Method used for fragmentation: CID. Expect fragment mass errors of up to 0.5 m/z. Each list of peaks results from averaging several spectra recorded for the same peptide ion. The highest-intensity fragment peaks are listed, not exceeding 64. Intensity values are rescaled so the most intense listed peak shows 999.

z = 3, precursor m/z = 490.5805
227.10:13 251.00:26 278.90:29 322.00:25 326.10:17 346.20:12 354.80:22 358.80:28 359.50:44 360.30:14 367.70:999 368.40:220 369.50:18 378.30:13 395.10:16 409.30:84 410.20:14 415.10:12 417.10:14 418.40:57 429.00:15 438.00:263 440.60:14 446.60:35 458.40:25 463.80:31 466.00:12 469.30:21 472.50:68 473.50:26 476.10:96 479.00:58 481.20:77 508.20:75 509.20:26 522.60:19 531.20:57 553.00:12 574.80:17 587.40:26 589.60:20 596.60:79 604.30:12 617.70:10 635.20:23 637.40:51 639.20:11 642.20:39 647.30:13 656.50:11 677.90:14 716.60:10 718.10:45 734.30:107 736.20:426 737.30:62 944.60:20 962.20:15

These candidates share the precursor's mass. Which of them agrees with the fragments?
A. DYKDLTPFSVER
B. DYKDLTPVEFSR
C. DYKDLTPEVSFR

C, peptide DYKDLTPEVSFR.

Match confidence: very high
Labelled peaks: 251.00 (a2) | 278.90 (b2) | 322.00 (y2) | 367.70 (y6²⁺) | 409.30 (y3 or y7-H2O²⁺) | 418.40 (y7²⁺) | 508.20 (y4) | 509.20 (y4 iso1) | 531.20 (b9²⁺) | 635.20 (b5) | 637.40 (y5) | 734.30 (y6) | 736.20 (b6) | 737.30 (b6 iso1)